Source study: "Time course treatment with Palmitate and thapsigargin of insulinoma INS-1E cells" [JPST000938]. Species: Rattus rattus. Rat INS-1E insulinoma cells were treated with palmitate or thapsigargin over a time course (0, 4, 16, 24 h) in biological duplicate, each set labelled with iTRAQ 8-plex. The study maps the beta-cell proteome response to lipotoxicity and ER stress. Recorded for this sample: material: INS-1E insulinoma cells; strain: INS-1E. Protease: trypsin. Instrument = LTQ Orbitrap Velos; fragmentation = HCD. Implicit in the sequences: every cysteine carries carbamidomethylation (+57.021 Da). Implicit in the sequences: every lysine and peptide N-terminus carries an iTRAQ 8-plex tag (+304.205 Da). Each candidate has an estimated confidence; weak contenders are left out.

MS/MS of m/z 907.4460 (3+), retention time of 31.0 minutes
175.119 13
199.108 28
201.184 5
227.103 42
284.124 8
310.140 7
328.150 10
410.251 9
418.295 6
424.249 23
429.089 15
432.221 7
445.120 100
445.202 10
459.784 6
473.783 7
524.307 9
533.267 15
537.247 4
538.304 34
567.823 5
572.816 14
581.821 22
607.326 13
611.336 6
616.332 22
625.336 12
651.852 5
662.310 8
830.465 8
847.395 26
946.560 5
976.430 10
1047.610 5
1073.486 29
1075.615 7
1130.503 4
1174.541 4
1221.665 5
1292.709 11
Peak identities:
y1+ +R 175.12
y4+ +GAE 432.22
y5+ +T 533.27
y6+ +E 662.31
y8+ +GQ 847.40
y9+ +E 976.43
y10+ +P 1073.49
y10++ 537.25
y11+ +T 1174.54
b1+ +L 418.30
b5++ 424.25
b6+ +V 946.56
b6++ 473.78
b7++ +E 538.30
b8++ +S 581.82
b9++ +S 625.34
b5-NH3+ 830.47
b8-H2O++ 572.82
b9-H2O++ 616.33
b10-H2O++ 651.85
int TP 199.11
int PE 227.10
int PEG 284.12
int PET-H2O 310.14
int PET 328.15
Matches: {"LRSGEVESSAPETPEGQETGAER": 0.99}
Mods: only the fixed ones | Formula: C104[13C]7H182N33[15N]O45 | Theoretical neutral mass: 2719.3203 Da | Backbone bonds with an ion: 14 of 22 | Protein: Probable RNA polymerase II nuclear localization protein SLC7A6OS (Slc7a6os, A6IYW4) | Position in protein: 30-52 | Measured neutral mass: 2719.316 Da